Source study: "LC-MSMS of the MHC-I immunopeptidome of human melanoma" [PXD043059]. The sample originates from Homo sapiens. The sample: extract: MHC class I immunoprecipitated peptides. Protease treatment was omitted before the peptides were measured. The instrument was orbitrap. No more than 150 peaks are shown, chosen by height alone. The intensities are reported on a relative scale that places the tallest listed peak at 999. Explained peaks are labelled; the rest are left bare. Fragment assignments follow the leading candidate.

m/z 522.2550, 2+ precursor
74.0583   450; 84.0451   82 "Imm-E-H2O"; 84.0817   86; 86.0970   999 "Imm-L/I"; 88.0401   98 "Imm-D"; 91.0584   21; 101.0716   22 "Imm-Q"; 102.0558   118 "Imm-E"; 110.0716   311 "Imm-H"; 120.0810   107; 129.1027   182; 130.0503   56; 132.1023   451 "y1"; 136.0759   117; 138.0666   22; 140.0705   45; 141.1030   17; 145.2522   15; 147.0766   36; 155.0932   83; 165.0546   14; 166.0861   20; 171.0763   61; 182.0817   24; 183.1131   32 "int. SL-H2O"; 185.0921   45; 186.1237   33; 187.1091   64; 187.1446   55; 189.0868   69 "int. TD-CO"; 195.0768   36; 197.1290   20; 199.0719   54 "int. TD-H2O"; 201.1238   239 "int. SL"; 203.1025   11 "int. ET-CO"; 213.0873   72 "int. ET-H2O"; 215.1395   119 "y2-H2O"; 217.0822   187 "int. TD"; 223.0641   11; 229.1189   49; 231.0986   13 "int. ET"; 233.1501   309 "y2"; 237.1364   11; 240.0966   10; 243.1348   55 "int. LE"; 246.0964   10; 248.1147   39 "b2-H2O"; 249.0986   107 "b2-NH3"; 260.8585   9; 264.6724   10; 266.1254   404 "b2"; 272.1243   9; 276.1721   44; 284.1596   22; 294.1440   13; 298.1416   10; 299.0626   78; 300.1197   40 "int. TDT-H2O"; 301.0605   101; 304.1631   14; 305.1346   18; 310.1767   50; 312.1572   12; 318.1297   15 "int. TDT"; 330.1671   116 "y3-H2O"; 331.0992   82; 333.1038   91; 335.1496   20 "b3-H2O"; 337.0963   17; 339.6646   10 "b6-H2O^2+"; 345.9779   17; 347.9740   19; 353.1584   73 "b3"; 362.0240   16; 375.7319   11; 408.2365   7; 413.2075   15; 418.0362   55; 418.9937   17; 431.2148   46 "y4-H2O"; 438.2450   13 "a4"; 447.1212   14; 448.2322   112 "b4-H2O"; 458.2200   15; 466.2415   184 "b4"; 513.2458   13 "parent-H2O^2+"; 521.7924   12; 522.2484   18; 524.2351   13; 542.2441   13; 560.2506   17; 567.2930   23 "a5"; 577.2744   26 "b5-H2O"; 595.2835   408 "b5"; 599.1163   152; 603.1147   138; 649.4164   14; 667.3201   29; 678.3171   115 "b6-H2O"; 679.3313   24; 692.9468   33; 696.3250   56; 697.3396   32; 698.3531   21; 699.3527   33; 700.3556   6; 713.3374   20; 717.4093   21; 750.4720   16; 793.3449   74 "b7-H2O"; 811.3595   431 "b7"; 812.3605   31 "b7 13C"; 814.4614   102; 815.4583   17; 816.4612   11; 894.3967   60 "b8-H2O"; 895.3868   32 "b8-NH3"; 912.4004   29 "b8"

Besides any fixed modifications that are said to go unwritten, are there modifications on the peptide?
Negative.

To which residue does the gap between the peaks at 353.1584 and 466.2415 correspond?
The observed gap, 113.0831, agrees with the residue mass of leucine or isoleucine (L/I), 113.0841.

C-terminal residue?
The residue is leucine or isoleucine (L/I).

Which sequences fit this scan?
HQSLETDTL, 0.99

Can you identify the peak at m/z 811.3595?
The peak at m/z 811.3595 is assigned to b7, which represents the first 7 residues (HQSLETD), charge 1+.

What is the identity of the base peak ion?
The m/z 86.0970 peak is Imm-L/I, meaning the immonium ion of leucine or isoleucine.

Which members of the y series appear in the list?
y1 and y2.